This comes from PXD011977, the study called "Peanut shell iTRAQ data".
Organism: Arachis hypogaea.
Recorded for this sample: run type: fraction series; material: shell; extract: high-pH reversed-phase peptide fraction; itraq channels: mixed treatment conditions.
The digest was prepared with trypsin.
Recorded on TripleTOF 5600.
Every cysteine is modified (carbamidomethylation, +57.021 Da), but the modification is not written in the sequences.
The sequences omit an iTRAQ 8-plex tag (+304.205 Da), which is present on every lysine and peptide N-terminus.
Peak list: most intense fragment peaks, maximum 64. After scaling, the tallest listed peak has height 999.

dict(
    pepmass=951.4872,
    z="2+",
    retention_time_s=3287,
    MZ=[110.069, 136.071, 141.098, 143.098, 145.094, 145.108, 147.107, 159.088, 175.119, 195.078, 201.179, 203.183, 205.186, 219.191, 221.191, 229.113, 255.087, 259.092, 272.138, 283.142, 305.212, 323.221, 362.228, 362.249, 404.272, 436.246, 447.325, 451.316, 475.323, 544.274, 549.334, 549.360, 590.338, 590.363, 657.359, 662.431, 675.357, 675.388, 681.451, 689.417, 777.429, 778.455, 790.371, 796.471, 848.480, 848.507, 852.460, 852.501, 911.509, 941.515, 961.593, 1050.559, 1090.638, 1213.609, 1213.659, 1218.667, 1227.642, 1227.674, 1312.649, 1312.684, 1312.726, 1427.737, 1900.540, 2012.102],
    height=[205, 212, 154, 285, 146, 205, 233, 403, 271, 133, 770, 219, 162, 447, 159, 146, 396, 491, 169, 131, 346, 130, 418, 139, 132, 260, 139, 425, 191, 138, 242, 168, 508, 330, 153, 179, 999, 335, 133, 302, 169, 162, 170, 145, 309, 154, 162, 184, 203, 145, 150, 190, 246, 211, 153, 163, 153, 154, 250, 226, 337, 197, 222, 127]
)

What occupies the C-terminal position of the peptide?
R = arginine.

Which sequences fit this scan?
{"GLDVYFLDLSWNR": "99%"}

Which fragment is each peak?
175.12 -> y1 | 272.14 -> y2-NH3 | 305.21 -> tag ion | 362.23 -> b1 | 447.33 -> a2 | 475.32 -> b2 | 590.34 -> b3 | 657.36 -> y5-H2O | 675.36 -> y5 | 689.42 -> b4 | 790.37 -> y6 | 1213.61 -> y9 | 1227.64 -> b8 | 1312.68 -> y10

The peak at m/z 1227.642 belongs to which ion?
m/z 1227.642 is assigned as b8, that is, the first 8 residues (GLDVYFLD), charge 1+.

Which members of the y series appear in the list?
y1, y5, y6, y9 and y10.